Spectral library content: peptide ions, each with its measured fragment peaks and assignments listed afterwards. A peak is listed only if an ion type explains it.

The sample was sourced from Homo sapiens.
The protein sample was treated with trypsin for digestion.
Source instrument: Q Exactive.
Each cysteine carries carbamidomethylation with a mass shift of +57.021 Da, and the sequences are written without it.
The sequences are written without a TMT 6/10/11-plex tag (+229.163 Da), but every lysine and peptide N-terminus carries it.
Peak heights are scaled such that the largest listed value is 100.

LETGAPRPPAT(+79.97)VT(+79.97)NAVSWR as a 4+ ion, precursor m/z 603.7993
112.09:17 <Imm-R-NH3>
158.09:26 <y1-NH3>
159.09:36 <Imm-W>
175.12:68 <y1>
195.11:12 <int PP>
230.17:91 <whole tag>
246.12:26 <int SW-CO>
254.16:24 <int PR>
274.12:22 <int SW>
315.26:12 <a1>
343.25:26 <b1>
344.17:16 <y2-NH3>
361.20:24 <y2>
431.20:16 <y3-NH3>
448.23:100 <y3>
472.29:42 <b2>
477.78:18 <b7++>
547.30:88 <y4>
573.34:16 <b3>
610.35:19 <b10++>
618.34:43 <y5>
630.36:73 <b4>
651.87:59 <b11-H3PO4++>
701.40:46 <b5>
732.38:28 <y6>
815.41:30 <y7-H3PO4>
Assignment confidence: secure, 99%

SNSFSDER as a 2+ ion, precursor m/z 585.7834
112.09:13 <Imm-R-NH3>
120.08:28 <Imm-F>
158.09:23 <y1-NH3>
175.12:100 <y1>
207.11:9 <int SF-CO>
230.17:78 <whole tag>
235.11:5 <int SF>
286.15:7 <y2-H2O>
287.13:8 <y2-NH3>
289.21:9 <a1>
304.16:68 <y2>
317.20:18 <b1>
403.25:4 <a2>
431.24:13 <b2>
490.28:10 <a3>
518.28:18 <b3>
637.35:11 <a4>
665.35:11 <b4>
740.33:5 <y6>
752.38:6 <b5>
854.36:6 <y7>
867.40:20 <b6>
Assignment confidence: secure, 99%

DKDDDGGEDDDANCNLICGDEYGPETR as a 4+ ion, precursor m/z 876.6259
133.04:25 <Imm-C(cam)>
136.08:13 <Imm-Y>
155.08:8 <int GP>
158.09:15 <y1-NH3>
175.12:64 <y1>
218.06:7 <int CG>
227.10:9 <int PE>
230.17:29 <whole tag>
231.06:9 <int DD>
259.14:7 <y2-NH3>
275.08:20 <int NC>
276.17:39 <y2>
333.09:16 <int CGD>
345.20:29 <b1>
409.24:25 <b3++>
466.76:34 <b4++>
485.23:14 <y4-NH3>
502.26:18 <y4>
524.27:62 <b5++>
542.26:12 <y5-NH3>
552.78:11 <b6++>
559.28:45 <y5>
572.29:8 <b7-H2O++>
581.29:14 <b7++>
645.81:28 <b8++>
694.32:7 <b9-H2O++>
703.32:38 <b9++>
722.35:29 <y6>
751.83:10 <b10-H2O++>
760.84:34 <b10++>
809.35:15 <b11-H2O++>
809.85:19 <b11-H2O++ isotope>
818.35:100 <b11++>
833.37:15 <y7-H2O>
851.39:33 <y7>
853.87:30 <b12++>
910.89:22 <b13++>
1023.43:27 <y9>
1047.53:14 <b5>
1047.93:8 <b15++>
1048.43:14 <b15++ isotope>
1183.46:51 <y10>
1296.55:19 <y11>
1297.55:21 <y11 isotope>
Assignment confidence: secure, 99%

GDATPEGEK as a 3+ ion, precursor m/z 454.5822
159.08:3 <int DA-CO>
187.07:2 <int DA>
199.11:22 <int TP>
227.10:14 <int PE>
230.17:43 <whole tag>
244.16:3 <y2-H2O++>
284.12:3 <int PEG>
287.19:6 <b1>
376.27:44 <y1>
402.22:100 <b2>
445.26:19 <a3>
472.25:2 <y7-NH3++>
473.25:61 <b3>
487.31:5 <y2-H2O>
505.32:12 <y2>
544.33:3 <y3-H2O>
546.31:31 <a4>
556.29:29 <b4-H2O>
562.34:54 <y3>
574.30:40 <b4>
673.37:18 <y4-H2O>
691.38:25 <y4>
788.43:5 <y5>
Assignment confidence: secure, 99%